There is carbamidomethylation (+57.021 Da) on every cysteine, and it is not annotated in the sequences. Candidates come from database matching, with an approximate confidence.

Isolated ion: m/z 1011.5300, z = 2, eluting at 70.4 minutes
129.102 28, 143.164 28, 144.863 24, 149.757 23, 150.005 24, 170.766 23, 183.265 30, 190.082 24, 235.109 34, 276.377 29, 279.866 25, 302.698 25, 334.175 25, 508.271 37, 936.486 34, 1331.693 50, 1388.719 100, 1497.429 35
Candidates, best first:
* AYVATQGPLANTVIDFWR [fairly high]
Modified residues: none; Calculated monoisotopic mass: 2021.0371 Da; Intensity explained: 47%; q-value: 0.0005; Precursor neutral mass: 2021.045 Da
Assignments: 235.109 [b2]; 334.175 [b3]; 508.271 [y3]; 936.486 [y7]; 1331.693 [y11]; 1388.719 [y12]

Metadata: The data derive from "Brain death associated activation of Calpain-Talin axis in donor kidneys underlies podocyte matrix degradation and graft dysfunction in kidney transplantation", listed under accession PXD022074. Material from Homo sapiens was analysed. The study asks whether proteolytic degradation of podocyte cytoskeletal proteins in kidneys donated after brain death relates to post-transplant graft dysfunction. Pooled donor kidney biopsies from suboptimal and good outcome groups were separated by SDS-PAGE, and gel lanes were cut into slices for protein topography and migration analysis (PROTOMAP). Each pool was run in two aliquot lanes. Recorded for this sample: run type: fraction series; material: kidney cortex biopsy, pooled; fraction: gel slice 08. Proteolysis: trypsin. Data were collected on Q Exactive HF.